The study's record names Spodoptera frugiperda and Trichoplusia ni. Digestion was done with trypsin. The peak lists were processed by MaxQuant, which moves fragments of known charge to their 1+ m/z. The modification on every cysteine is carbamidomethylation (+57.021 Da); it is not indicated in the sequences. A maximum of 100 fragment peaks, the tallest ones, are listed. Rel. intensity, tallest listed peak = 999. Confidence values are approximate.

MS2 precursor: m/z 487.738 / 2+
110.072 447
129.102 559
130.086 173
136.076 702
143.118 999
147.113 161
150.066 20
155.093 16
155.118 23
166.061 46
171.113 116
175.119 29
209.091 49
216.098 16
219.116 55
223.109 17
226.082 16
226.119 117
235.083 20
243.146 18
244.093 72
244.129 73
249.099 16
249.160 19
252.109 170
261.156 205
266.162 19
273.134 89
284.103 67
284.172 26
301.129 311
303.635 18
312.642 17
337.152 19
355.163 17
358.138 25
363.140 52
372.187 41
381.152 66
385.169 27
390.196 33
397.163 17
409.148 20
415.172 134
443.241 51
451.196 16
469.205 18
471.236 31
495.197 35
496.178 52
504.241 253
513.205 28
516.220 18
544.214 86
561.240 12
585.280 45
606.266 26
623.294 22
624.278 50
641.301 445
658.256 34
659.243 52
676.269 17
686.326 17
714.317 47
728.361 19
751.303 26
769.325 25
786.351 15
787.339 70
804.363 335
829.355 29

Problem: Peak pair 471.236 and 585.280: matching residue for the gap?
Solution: The gap amounts to 114.044; the matching residue is asparagine (N) at residue mass 114.043.

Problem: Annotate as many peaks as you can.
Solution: 110.072 [H immonium] | 129.102 [y1-H2O] | 130.086 [y1-NH3] | 136.076 [Y immonium] | 143.118 [a2] | 147.113 [y1] | 171.113 [b2] | 216.098 [NE-CO internal] | 226.082 [NE-H2O internal] | 243.146 [y2-H2O] | 244.093 [NE internal] | 244.129 [y2-NH3] | 252.109 [HN internal] | 261.156 [y2] | 273.134 [YH-CO internal] | 301.129 [YH internal] | 312.642 [y5-NH3++] | 358.138 [NEN internal] | 363.140 [HNE-H2O internal] | 372.187 [y3-H2O] | 381.152 [HNE internal] | 390.196 [y3] | 415.172 [YHN internal] | 443.241 [a4] | 471.236 [b4] | 495.197 [HNEN internal] | 504.241 [y4] | 544.214 [YHNE internal] | 585.280 [b5] | 623.294 [y5-H2O] | 624.278 [y5-NH3] | 641.301 [y5] | 686.326 [a6] | 714.317 [b6] | 786.351 [y6-H2O] | 787.339 [y6-NH3] | 804.363 [y6]

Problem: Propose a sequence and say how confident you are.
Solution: GIYHNENK 99%

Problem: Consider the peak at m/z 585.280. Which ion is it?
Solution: m/z 585.280 represents b5, namely the first 5 residues (GIYHN), charge 1+.